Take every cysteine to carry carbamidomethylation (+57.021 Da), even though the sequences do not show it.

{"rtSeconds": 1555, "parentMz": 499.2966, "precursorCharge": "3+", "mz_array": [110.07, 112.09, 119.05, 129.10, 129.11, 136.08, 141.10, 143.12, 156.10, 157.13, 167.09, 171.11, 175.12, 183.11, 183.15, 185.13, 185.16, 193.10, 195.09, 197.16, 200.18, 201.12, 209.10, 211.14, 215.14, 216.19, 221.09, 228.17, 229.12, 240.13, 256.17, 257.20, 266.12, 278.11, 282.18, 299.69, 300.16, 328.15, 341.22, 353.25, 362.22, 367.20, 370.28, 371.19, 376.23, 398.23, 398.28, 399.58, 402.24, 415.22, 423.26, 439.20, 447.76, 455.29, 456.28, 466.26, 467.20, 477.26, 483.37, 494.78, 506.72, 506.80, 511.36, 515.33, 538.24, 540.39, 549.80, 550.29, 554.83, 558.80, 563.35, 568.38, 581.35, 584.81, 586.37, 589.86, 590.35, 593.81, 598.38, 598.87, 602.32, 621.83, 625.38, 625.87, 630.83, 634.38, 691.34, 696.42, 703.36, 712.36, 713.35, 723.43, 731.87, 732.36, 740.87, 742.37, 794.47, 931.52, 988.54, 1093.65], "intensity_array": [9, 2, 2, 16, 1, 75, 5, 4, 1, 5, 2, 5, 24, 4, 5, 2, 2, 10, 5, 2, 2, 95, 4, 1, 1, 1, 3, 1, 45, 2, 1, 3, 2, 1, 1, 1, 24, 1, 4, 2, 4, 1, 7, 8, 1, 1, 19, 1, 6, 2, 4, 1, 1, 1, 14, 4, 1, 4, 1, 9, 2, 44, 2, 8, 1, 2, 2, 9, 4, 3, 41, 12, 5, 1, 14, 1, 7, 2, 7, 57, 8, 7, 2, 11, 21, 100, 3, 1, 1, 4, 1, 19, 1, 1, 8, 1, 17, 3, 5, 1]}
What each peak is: y(1) at 175.12 | y(5) at 598.38 | y(5)++ at 299.69 | y(8)++ at 456.28 | y(9)++ at 506.80 | y(10)++ at 563.35 | y(11)++ at 598.87 | y(11)+++ at 399.58 | y(12)++ at 634.38 | y(12)+++ at 423.26 | b(2) at 229.12 | b(3) at 300.16 | b(4) at 371.19 | y(5)-NH3 at 581.35 | y(8)-NH3++ at 447.76 | y(10)-NH3++ at 554.83 | y(11)-H2O++ at 589.86 | y(11)-NH3++ at 590.35 | y(12)-H2O++ at 625.38 | y(12)-NH3++ at 625.87 | b(5)-H2O at 466.26 | a(2) at 201.12 | AV-CO internal at 143.12 | LA-CO internal at 157.13 | AV internal at 171.11 | LA internal at 185.13 | IT internal at 215.14 | LAA internal at 256.17 | R-NH3 immonium at 112.09 | R immonium at 129.11
Top candidate: DLAAITGQKPAVRR, confident, 99%
Chemical formula: C64H114N22O19 | Monoisotopic mass: 1494.8631 Da | Mass error: +3.3 ppm | Share of listed intensity explained: 58% | Protein's organism: Frankia alni

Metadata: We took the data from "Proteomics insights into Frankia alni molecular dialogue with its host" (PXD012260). Sample species: Frankia alni ACN14a. Recorded for this sample: strain: ACN14a. Protease used: trypsin. Acquisition instrument: Q Exactive.